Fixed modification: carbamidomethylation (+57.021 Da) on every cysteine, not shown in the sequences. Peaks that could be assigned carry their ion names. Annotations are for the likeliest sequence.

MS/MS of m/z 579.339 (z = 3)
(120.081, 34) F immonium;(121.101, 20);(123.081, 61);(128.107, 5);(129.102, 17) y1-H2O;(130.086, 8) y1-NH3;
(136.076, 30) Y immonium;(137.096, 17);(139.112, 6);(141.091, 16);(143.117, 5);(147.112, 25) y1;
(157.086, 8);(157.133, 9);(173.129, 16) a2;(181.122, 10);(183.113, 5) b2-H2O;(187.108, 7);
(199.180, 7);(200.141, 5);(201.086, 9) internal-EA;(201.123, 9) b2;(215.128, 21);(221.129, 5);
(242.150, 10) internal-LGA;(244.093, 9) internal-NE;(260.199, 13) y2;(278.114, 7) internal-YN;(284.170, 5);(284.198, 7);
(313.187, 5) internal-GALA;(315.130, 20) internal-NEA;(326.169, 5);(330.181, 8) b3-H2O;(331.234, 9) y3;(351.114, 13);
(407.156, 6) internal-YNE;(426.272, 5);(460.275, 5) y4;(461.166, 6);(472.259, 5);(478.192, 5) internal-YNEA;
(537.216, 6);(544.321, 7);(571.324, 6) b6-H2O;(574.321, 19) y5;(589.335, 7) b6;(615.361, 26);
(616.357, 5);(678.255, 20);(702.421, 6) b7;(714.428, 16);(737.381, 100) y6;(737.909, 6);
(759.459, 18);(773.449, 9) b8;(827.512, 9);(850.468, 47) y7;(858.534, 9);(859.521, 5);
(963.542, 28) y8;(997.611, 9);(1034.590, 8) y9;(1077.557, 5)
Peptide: VTFLGALALIYNEALK
Conf.: 0.99
Other possibilities: n/a
Modified residues: none | Elemental formula: C83H134N18O22 | Bond coverage: 11 of 15 | Organism: Homo sapiens | Residues the ladder does not order: V1-T2, F3-A6

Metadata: Sample source (organism): Homo sapiens. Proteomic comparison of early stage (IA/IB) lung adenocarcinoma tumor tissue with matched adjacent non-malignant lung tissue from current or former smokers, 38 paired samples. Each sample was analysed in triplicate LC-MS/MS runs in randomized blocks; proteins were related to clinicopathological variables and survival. The sample: material: lung tissue; clinical group: lung adenocarcinoma tumor; method: nanoLC-MS/MS, Q Exactive Plus, data-dependent, label-free. Fragmentation: HCD.